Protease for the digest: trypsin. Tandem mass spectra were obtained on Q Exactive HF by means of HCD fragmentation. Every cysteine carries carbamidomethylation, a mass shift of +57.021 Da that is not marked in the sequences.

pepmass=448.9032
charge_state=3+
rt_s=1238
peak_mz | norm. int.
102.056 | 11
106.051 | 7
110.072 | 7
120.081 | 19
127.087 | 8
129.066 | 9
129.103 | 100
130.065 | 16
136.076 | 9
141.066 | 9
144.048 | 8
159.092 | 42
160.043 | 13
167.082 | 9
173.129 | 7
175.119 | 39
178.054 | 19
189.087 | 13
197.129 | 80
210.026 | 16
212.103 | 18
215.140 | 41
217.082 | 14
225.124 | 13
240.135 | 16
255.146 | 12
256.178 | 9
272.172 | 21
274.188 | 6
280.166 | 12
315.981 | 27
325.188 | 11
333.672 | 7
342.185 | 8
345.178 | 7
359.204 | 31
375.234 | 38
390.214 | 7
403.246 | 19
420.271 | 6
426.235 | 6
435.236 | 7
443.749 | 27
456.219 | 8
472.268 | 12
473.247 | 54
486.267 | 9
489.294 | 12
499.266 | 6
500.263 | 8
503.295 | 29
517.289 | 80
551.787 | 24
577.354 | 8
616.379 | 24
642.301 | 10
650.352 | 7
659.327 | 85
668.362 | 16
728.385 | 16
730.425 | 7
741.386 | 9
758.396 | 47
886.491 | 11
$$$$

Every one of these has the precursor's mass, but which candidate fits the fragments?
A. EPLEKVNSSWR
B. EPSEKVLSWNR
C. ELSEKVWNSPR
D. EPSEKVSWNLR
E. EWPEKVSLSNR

Candidate C, ELSEKVWNSPR.

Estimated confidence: 99%
Peak labels:
- 175.119: y1+
- 272.172: y2+
- 359.204: y3+
- 473.247: y4+
- 659.327: y5+
- 758.396: y6+
- 886.491: y7+
- 443.749: y7++
- 551.787: y9++
- 255.146: y2-NH3+
- 456.219: y4-NH3+
- 642.301: y5-NH3+
- 435.236: y7-NH3++
- 499.266: y8-H2O++
- 225.124: b2-H2O+
- 668.362: b6-H2O+
- 102.056: a1+
- 215.140: a2+
- 345.178: internal SEK
- 159.092: imm. W